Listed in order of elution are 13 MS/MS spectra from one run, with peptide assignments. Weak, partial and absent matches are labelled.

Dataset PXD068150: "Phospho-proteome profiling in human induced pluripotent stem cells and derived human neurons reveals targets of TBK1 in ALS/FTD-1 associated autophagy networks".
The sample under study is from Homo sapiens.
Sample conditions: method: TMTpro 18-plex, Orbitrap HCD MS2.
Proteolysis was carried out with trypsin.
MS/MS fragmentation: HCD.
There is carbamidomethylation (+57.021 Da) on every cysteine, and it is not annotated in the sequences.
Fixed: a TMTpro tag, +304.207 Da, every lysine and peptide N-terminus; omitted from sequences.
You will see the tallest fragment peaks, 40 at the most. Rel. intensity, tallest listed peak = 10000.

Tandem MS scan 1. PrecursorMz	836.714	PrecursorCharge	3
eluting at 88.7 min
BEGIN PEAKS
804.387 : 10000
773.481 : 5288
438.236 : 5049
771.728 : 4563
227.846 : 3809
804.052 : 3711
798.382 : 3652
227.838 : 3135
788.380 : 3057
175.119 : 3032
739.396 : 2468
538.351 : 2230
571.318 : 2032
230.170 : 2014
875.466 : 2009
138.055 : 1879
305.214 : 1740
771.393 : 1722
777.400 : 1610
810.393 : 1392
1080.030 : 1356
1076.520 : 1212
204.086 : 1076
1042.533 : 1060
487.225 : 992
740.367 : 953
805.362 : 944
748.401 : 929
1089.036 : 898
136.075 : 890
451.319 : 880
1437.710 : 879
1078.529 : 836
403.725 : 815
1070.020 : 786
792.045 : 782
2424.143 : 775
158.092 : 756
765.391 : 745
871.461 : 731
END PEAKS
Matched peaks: y1 at 451.319; y2 at 538.351; y7 at 1042.533; b5++ at 403.725; b6++ at 487.225; y12-H3PO4 at 1437.710; b6-H3PO4 at 875.466; b6-H3PO4++ at 438.236; precursor-H3PO4+++ at 804.052; tag ion at 305.214; precursor-H3PO4+++ isotope at 804.387
Best match: SSGRNS[Phospho]PSAAS[Phospho]TSSNDSK
Probability correct: 45%
Other contenders: SSGRNS[Phospho]PS[Phospho]AASTSSNDSK, 30%; anything else, 25%
The doubt is over which residue is modified.

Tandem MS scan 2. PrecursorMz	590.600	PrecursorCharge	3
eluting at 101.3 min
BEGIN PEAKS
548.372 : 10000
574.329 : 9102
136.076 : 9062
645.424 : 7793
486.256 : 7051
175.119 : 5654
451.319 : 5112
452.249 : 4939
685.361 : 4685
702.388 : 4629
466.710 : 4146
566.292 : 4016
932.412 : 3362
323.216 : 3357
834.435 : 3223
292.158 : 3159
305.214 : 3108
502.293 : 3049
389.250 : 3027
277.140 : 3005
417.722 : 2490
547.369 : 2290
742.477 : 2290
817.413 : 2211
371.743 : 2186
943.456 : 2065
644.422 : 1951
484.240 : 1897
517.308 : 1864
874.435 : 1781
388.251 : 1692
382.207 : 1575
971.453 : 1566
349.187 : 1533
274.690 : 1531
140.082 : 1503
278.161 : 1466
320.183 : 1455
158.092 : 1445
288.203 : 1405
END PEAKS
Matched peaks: y1 at 175.119; y2 at 288.203; y3 at 389.250; y4 at 517.308; y5 at 574.329; y6 at 702.388; y7 at 817.413; y8 at 874.435; b1 at 452.249; b2 at 566.292; y1-NH3 at 158.092; y6-NH3 at 685.361; y9-H3PO4 at 943.456; b2-CH4SO at 502.293; imm. Y at 136.076; tag ion at 305.214
Best match: M[Oxidation]NYS[Phospho]GDQGQTIR
Probability correct: 95%
Other contenders: none in contention

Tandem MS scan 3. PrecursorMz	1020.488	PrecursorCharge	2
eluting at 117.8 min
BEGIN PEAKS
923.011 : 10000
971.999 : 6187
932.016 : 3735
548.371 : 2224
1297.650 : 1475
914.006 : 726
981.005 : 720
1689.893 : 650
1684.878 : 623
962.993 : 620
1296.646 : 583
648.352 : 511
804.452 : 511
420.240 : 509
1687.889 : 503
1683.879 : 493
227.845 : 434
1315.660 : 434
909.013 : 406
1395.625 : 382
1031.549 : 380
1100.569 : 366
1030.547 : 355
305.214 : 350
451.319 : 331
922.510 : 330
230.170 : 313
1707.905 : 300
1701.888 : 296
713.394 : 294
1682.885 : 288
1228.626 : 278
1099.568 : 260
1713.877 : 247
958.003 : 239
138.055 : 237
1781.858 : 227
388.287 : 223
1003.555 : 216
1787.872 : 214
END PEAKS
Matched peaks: y1 at 451.319; y2 at 548.371; b1 at 420.240; b3 at 648.352; b4 at 804.452; b6 at 1030.547; b7-H3PO4 at 1099.568; tag ion at 305.214; b6 isotope at 1031.549
Best match: DLDRPES[Phospho]QS[Phospho]PK
Probability correct: 90%
Other contenders: none in contention

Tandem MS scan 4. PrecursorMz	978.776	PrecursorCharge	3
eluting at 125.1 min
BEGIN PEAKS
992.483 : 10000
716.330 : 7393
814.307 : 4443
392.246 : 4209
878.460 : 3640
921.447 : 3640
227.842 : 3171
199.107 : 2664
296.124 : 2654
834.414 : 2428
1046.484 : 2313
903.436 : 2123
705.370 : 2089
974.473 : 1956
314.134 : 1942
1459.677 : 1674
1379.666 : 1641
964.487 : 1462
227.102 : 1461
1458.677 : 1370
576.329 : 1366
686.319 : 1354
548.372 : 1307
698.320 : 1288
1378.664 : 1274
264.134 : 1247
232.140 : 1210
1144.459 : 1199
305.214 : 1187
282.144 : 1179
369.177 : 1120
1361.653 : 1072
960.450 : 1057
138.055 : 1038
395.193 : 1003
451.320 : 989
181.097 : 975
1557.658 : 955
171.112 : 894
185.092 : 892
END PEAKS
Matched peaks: y2 at 232.140; y8 at 814.307; y12 at 1144.459; b1 at 392.246; b3 at 576.329; b4 at 705.370; b5 at 834.414; b6 at 921.447; b7 at 992.483; b11 at 1378.664; y8-H3PO4 at 716.330; y12-H3PO4 at 1046.484; y16-H3PO4 at 1458.677; b6-H2O at 903.436; b7-H2O at 974.473; a7 at 964.487; internal-PT-CO at 171.112; internal-PT-H2O at 181.097; internal-PS at 185.092; internal-PT at 199.107; internal-PE at 227.102; internal-PSE-H2O at 296.124; internal-PSE at 314.134; tag ion at 305.214; b11 isotope at 1379.666; y16-H3PO4 isotope at 1459.677
Best match: SPSEESAPTTSPESVSGSVPSSGSS[Phospho]GR
Probability correct: 40%
Other contenders: SPSEESAPTTSPESVSGSVPSS[Phospho]GSSGR, 20%; SPSEESAPTTSPESVSGSVPSSGS[Phospho]SGR, 15%; SPSEESAPTTSPESVSGSVPS[Phospho]SGSSGR, 10%
The doubt is over which residue is modified.

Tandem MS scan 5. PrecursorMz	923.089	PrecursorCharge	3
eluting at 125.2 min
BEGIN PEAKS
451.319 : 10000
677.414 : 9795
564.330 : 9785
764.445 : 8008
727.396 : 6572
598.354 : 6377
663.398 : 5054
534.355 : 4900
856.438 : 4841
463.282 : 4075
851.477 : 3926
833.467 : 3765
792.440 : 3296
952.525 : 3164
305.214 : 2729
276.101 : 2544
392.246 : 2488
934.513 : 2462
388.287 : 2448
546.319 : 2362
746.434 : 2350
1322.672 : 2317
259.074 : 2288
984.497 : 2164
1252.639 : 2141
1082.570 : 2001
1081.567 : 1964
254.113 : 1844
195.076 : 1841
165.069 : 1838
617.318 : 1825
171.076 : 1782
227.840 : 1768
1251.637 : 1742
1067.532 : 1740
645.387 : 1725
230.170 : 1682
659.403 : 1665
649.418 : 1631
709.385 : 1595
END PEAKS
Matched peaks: y1 at 451.319; y2 at 598.354; y3 at 727.396; y4 at 856.438; y5 at 984.497; b1 at 392.246; b2 at 463.282; b3 at 564.330; b4 at 677.414; b5 at 764.445; b6 at 851.477; b7 at 952.525; b8 at 1081.567; y2-CH4SO at 534.355; y3-CH4SO at 663.398; y3-H2O at 709.385; y4-CH4SO at 792.440; y6-CH4SO at 1067.532; b3-H2O at 546.319; b4-H2O at 659.403; b5-H2O at 746.434; b6-H2O at 833.467; b7-H2O at 934.513; b10-H3PO4 at 1251.637; b11-H3PO4 at 1322.672; a4 at 649.418; internal-M[Oxidation]Q at 276.101; tag ion at 305.214; b8 isotope at 1082.570; b10-H3PO4 isotope at 1252.639
Best match: SATLSSTES[Phospho]TASEM[Oxidation]QEEM[Oxidation]K
Probability correct: 50%
Other contenders: SATLSSTESTAS[Phospho]EM[Oxidation]QEEM[Oxidation]K, 25%; SATLSSTEST[Phospho]ASEM[Oxidation]QEEM[Oxidation]K, 20%
The doubt is over which residue is modified.

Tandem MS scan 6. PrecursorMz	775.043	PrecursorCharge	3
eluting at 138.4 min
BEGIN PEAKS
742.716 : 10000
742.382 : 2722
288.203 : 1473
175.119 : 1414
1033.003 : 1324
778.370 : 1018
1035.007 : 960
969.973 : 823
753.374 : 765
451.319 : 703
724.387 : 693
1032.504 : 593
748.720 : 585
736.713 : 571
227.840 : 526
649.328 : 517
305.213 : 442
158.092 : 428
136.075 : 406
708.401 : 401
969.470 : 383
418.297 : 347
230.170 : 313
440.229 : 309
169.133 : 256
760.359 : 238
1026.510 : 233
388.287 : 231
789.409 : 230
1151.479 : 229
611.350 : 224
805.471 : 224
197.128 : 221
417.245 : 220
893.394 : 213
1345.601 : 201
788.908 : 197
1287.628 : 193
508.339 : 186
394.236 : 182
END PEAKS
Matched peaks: y1 at 175.119; y2 at 288.203; y3 at 417.245; b1 at 418.297; b5 at 805.471; b10++ at 724.387; b11++ at 788.908; y1-NH3 at 158.092; y5-H3PO4 at 649.328; y6-H3PO4 at 778.370; y7-H3PO4 at 893.394; y9-H3PO4 at 1151.479; b14-H3PO4++ at 969.470; precursor-H3PO4+++ at 742.382; imm. Y at 136.075; tag ion at 305.213; b11++ isotope at 789.409; b14-H3PO4++ isotope at 969.973
Best match: LQGTTIREEDEYS[Phospho]ELR
Probability correct: 99%
Other contenders: none in contention

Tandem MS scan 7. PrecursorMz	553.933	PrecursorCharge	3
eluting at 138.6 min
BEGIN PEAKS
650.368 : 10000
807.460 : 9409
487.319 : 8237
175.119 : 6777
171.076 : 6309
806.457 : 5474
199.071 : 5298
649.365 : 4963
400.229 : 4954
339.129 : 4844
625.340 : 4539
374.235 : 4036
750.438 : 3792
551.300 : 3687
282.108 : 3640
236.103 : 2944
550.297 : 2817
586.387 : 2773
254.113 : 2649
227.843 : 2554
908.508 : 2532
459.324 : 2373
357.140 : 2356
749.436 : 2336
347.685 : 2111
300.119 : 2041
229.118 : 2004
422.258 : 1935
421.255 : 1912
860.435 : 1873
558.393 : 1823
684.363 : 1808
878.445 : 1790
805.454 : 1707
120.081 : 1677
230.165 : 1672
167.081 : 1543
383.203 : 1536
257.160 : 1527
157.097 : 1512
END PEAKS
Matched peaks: y1 at 175.119; y3 at 400.229; y5 at 625.340; b3 at 684.363; y3-NH3 at 383.203; y6-H3PO4++ at 347.685; y8-H3PO4 at 878.445; b2-H3PO4 at 487.319; b3-H3PO4 at 586.387
Best match: S[Phospho]IVPSS[Phospho]PQPQR
Probability correct: 95%
Other contenders: none in contention

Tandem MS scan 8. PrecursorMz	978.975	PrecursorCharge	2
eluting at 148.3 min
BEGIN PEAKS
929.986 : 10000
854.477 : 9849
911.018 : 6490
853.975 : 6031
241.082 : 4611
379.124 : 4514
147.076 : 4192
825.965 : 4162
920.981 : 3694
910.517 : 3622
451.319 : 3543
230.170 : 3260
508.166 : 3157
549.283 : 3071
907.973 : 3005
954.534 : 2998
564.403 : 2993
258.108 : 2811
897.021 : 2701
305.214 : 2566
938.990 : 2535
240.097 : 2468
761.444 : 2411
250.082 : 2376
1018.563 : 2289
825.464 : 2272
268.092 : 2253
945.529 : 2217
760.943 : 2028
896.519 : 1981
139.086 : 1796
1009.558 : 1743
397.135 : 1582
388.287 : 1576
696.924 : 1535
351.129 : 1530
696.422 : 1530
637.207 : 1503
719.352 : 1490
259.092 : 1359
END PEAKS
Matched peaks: y1 at 451.319; y2 at 564.403; b2 at 549.283; b4-H3PO4 at 719.352; precursor-H3PO4++ at 929.986; tag ion at 305.214
Best match: EDT[Phospho]SFAENDIK
Probability correct: 45%
Other contenders: EDTS[Phospho]FAENDIK, 45%
The doubt is over which residue is modified.

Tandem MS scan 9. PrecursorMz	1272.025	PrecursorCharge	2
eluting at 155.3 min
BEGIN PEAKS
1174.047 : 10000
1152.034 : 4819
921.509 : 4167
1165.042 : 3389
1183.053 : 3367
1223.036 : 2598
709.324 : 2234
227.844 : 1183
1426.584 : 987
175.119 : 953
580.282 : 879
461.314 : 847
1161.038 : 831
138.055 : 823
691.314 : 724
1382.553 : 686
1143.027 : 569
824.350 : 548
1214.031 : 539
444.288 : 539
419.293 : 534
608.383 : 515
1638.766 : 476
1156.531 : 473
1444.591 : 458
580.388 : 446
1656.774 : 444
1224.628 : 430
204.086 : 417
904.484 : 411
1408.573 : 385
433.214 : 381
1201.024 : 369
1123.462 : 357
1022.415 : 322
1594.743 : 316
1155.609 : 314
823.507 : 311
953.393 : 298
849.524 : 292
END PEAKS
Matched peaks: y1 at 175.119; y4 at 433.214; y5 at 580.282; y6 at 709.324; y7 at 824.350; y8 at 953.393; b1 at 461.314; b2 at 608.383; b5 at 921.509; b7 at 1155.609; y6-H2O at 691.314; y9-H3PO4 at 1022.415; y10-H3PO4 at 1123.462; b5-NH3 at 904.484; b8-H3PO4 at 1224.628; a2 at 580.388; precursor-H3PO4++ at 1223.036
Best match: RFPTDYAS[Phospho]TS[Phospho]EDEFGSNR
Probability correct: 85%
Other contenders: RFPTDYAS[Phospho]T[Phospho]SEDEFGSNR, 10%
The doubt is over which residue is modified.

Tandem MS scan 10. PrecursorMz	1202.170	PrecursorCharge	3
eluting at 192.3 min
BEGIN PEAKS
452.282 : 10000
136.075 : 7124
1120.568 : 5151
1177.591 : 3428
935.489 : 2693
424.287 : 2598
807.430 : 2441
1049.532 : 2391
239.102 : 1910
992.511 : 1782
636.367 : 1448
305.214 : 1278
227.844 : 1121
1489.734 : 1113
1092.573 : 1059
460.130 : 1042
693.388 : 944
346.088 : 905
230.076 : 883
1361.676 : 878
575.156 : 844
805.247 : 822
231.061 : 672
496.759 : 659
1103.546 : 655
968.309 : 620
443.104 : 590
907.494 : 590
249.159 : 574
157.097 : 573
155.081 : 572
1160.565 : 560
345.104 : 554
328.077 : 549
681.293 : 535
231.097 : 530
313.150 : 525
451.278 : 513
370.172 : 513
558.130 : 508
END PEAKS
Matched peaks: y2 at 239.102; b1 at 452.282; b3 at 636.367; b4 at 693.388; b5 at 807.430; b6 at 935.489; b7 at 992.511; b8 at 1049.532; b9 at 1120.568; b10 at 1177.591; b12 at 1361.676; b13 at 1489.734; b9-NH3 at 1103.546; b10-NH3 at 1160.565; a1 at 424.287; a6 at 907.494; a9 at 1092.573; internal-GP at 155.081; internal-DN at 230.076; internal-DD at 231.061; internal-TE at 231.097; internal-PSQ at 313.150; internal-DND at 345.104; internal-DDD at 346.088; internal-GPSQ at 370.172; internal-DNDD at 460.130; imm. Y at 136.075; tag ion at 305.214
Best match: FPSGNQGGAGPSQGSGGGTGGS[Phospho]VYTEDNDDDLYG
Probability correct: 30%
Other contenders: FPSGNQGGAGPSQGS[Phospho]GGGTGGSVYTEDNDDDLYG, 25%; FPSGNQGGAGPSQGSGGGT[Phospho]GGSVYTEDNDDDLYG, 15%; FPSGNQGGAGPSQGSGGGTGGSVYT[Phospho]EDNDDDLYG, 15%; anything else, 15%
The doubt is over which residue is modified.

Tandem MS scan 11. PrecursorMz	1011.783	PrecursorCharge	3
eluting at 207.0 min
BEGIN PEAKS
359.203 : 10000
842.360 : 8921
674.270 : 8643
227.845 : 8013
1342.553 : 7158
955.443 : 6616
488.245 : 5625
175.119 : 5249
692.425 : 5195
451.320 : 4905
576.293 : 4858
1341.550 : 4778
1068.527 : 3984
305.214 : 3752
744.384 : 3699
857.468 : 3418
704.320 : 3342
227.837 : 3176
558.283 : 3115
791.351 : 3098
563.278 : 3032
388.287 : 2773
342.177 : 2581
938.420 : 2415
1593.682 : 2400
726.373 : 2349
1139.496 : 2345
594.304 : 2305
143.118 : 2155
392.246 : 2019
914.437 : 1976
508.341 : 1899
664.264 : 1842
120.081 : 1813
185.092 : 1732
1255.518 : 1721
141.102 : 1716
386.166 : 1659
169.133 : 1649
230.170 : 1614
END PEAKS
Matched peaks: y1 at 175.119; y3 at 359.203; y4 at 488.245; y6 at 704.320; y7 at 791.351; y8 at 938.420; y10 at 1139.496; y12 at 1341.550; b1 at 392.246; b3 at 674.270; b5 at 842.360; b6 at 955.443; b7 at 1068.527; y3-NH3 at 342.177; b3-H3PO4 at 576.293; b5-H3PO4 at 744.384; b6-H3PO4 at 857.468; internal-PS at 185.092; imm. F at 120.081; tag ion at 305.214; y12 isotope at 1342.553
Best match: SS[Phospho]DPALIGLS[Phospho]TSVSDSNFSSEEPSR
Probability correct: 40%
Other contenders: SS[Phospho]DPALIGLSTS[Phospho]VSDSNFSSEEPSR, 35%; SS[Phospho]DPALIGLST[Phospho]SVSDSNFSSEEPSR, 20%
The doubt is over which residue is modified.

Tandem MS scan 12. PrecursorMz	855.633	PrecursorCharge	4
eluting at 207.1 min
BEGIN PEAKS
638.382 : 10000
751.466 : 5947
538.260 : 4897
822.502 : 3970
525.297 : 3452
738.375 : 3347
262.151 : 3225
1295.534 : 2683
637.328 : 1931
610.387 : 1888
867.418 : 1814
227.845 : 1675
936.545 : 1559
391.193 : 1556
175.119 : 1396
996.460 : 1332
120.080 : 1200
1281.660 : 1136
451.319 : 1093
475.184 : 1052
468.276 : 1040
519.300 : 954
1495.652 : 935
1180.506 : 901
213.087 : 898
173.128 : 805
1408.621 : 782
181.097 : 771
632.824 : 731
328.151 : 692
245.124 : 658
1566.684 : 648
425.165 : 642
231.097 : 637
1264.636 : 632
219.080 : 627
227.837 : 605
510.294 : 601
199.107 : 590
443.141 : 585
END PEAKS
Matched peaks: y1 at 175.119; y2 at 262.151; y3 at 391.193; y4 at 538.260; y5 at 637.328; y6 at 738.375; y7 at 867.418; y8 at 996.460; b1 at 468.276; b2 at 525.297; b3 at 638.382; b4 at 751.466; b5 at 822.502; b6 at 936.545; b9 at 1281.660; y2-NH3 at 245.124; y10-H3PO4 at 1180.506; y11-H3PO4 at 1295.534; y12-H3PO4 at 1408.621; y13-H3PO4 at 1495.652; y14-H3PO4 at 1566.684; b9-NH3 at 1264.636; a3 at 610.387; internal-PT-H2O at 181.097; internal-PT at 199.107; internal-DP at 213.087; internal-M[Oxidation]A at 219.080; internal-TE at 231.097; internal-PTE at 328.151; internal-PTEM[Oxidation] at 475.184; imm. F at 120.080
Best match: YGLLANTEDPTEM[Oxidation]ASLDS[Phospho]DEETVFESR
Probability correct: 99%
Other contenders: none in contention

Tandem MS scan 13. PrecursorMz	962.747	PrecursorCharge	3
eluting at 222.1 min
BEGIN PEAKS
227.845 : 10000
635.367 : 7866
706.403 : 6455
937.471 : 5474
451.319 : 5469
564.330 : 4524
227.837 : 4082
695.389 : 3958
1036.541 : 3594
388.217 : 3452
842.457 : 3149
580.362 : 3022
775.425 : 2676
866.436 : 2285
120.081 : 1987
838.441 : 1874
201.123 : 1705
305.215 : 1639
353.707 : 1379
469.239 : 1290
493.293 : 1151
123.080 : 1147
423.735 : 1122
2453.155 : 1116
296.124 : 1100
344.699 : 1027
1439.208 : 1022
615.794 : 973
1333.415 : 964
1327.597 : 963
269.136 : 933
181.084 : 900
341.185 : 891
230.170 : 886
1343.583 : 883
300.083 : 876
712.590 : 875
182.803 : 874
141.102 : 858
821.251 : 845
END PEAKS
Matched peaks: y1 at 451.319; y2 at 580.362; y3 at 695.389; y4 at 842.457; b2 at 493.293; b3 at 564.330; b4 at 635.367; b5 at 706.403; b6 at 866.436; b7 at 937.471; b8 at 1036.541; y9-H3PO4 at 1343.583; a6 at 838.441; internal-LS at 201.123; imm. F at 120.081; tag ion at 305.215
Best match: TSAAACAVT[Phospho]DLSDDS[Phospho]DFDEK
Probability correct: 35%
Other contenders: TSAAACAVT[Phospho]DLS[Phospho]DDSDFDEK, 35%; TSAAACAVTDLS[Phospho]DDS[Phospho]DFDEK, 30%
The doubt is over which residue is modified.